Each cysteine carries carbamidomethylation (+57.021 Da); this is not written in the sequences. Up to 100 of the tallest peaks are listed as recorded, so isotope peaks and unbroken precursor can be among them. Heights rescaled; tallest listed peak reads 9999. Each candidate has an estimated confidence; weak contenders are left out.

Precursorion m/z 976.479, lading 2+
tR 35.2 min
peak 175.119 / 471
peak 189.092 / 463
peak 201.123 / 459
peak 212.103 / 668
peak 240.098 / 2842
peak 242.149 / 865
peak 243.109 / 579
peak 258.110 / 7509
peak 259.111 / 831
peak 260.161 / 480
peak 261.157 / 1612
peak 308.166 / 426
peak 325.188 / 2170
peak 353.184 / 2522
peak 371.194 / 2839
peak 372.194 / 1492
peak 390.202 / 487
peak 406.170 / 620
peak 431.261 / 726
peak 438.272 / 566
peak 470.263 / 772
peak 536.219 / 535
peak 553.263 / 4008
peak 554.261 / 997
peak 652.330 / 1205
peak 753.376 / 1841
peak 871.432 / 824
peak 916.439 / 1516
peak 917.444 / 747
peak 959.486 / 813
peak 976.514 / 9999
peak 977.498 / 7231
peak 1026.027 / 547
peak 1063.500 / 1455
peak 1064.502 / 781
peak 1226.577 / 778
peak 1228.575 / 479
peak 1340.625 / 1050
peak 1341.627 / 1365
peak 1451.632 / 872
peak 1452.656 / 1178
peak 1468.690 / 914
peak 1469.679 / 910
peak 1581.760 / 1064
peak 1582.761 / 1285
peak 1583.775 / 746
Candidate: EQIIQNYFYTVYENK, 0.99
Theoretical neutral mass: 1950.9363 Da
Explained intensity: 60%
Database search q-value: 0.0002
Matched peaks: internal-TV = 201.123, b2-18 = 240.098, internal-QI = 242.149, internal-QN = 243.109, b2 = 258.110, b2 13C = 259.111, y2 = 261.157, b3-18 = 353.184, b3 = 371.194, b3 13C = 372.194, y3 = 390.202, y4 = 553.263, y4 13C = 554.261, y5 = 652.330, y6 = 753.376, b7-18 = 871.432, y7 = 916.439, y7 13C = 917.444, y8 = 1063.500, y8 13C = 1064.502, y9 = 1226.577, y10 = 1340.625, y10 13C = 1341.627, y11-17 = 1451.632, y11 = 1468.690, y12 = 1581.760, y12 13C = 1582.761, y12 13C2 = 1583.775

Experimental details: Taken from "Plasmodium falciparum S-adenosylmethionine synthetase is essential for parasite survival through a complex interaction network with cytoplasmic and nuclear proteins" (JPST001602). Sample details: organism: Plasmodium falciparum; strain: NF54; extract: streptavidin pull-down of biotinylated proteins; method: nanoLC-MS/MS Orbitrap Exploris 480 DDA positive mode. Proteolysis: trypsin. Fragmentation: HCD.